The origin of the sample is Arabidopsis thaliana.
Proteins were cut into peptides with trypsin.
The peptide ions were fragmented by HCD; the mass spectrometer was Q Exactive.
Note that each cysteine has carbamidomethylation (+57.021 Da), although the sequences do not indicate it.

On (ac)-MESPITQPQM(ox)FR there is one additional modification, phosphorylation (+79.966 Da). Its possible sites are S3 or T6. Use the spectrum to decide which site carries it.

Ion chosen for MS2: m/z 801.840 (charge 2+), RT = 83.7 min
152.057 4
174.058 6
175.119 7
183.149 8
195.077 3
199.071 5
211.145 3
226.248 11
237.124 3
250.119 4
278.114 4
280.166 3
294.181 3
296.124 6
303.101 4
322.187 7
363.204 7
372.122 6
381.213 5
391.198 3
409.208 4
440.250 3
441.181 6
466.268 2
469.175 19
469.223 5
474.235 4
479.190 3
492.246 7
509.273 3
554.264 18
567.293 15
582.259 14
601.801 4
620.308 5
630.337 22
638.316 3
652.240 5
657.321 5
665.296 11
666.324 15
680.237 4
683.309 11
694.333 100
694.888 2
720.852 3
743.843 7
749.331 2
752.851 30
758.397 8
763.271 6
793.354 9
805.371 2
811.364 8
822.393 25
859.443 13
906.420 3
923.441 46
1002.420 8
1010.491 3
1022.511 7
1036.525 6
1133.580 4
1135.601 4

Result: site S3, (ac)-MES(ph)PITQPQM(ox)FR. The modification must be on S3, not on T6, to fit y(9)++ at 567.293, y(7) at 923.441 and y(8) at 1036.525.

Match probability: 99%
Identified fragments: {"694.333": "y(5)", "923.441": "y(7)", "752.851": "precursor-H3PO4++", "822.393": "y(6)", "630.337": "y(5)-CH4SO", "469.175": "b(4)-H3PO4", "666.324": "y(11)-H3PO4++", "567.293": "y(9)++", "582.259": "b(5)-H3PO4", "859.443": "y(7)-CH4SO", "683.309": "b(6)-H3PO4", "811.364": "b(7)-H3PO4", "183.149": "internal PI-CO", "758.397": "y(6)-CH4SO", "175.119": "y(1)", "322.187": "y(2)", "174.058": "b(1)", "372.122": "b(3)-H3PO4", "763.271": "b(6)-H2O", "1036.525": "y(8)", "652.240": "a(5)", "469.223": "y(3)", "680.237": "b(5)", "601.801": "y(10)-H3PO4++", "303.101": "b(2)", "1133.580": "y(9)", "211.145": "internal PI", "440.250": "internal PITQ", "479.190": "internal S(ph)PIT", "906.420": "y(7)-NH3", "805.371": "y(6)-NH3"}